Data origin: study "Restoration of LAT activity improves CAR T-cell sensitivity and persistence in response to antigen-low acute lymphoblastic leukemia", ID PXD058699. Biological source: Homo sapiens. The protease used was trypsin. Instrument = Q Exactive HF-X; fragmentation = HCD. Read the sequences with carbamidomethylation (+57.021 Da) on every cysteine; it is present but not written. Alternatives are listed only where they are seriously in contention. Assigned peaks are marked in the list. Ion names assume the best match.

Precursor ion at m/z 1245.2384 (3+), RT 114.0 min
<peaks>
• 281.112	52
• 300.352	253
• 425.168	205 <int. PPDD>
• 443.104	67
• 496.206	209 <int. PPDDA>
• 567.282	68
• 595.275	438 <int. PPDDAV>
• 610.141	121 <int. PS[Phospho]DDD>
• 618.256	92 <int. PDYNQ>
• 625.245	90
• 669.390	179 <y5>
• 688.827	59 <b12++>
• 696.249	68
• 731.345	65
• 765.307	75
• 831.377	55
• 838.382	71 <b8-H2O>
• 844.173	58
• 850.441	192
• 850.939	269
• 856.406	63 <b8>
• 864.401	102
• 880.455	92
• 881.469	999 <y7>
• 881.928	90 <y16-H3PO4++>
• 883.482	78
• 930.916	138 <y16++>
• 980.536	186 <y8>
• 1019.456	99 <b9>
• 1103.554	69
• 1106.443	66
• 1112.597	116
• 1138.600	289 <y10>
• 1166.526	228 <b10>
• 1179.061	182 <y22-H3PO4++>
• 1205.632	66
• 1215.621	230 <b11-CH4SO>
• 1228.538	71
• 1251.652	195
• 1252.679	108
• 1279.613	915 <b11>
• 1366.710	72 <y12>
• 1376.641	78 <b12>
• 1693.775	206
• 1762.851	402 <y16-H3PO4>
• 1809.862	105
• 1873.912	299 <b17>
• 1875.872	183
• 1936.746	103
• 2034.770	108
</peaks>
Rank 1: GTNVM[Oxidation]VTHYFLPPDDAVPS[Phospho]DDDLGTVPDYNQLK[Label:2H(4)] (90%)
Mods: oxidation on M5, phosphorylation on S19 and a SILAC label on K33; Molecular formula: C161H238[2H]4N39O59PS; Monoisotopic mass: 3732.6844 Da; Intensity explained: 65%; Bond coverage: 11 of 32; Protein match: Host cell factor 1 (HCFC1, P51610); Protein positions: 1820-1852; Species: Homo sapiens; Measured neutral mass: 3732.693 Da; Order not shown by the fragments: G1-H8, P13-V17, P18-D21, D22-L23, G24-T25, P27-D28, Y29-K33